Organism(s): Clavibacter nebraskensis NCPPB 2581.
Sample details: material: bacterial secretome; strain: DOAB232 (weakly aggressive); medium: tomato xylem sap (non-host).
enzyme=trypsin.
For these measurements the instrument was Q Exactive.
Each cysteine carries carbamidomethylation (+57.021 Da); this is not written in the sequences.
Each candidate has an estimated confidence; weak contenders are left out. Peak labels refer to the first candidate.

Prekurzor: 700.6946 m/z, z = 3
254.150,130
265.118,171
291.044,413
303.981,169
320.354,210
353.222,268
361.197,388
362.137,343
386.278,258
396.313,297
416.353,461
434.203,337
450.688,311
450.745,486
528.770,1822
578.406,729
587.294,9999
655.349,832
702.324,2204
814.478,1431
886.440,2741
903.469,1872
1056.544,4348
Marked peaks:
  361.197 y2+
  587.294 y4+
  702.324 y5+
  886.440 y7+
  1056.544 y9+
  528.770 y9++
  655.349 y12++
  362.137 b3-H2O+
  265.118 a2+
  254.150 PGV internal
Call: YESVLAQPGVGLALDPEWR (0.90)
Elemental formula: C96H146N24O29
Backbone bonds with an ion: 6 of 18
From protein: Conserved secreted protein (CMN_01383, A0AAI9EK56)
Position in protein: 404-422
Taxon: Clavibacter nebraskensis
Observed mass: 2099.062 Da
Order not shown by the fragments: Y1-Q7, P8-V10, G11-L12, A13-L14, P16-E17, W18-R19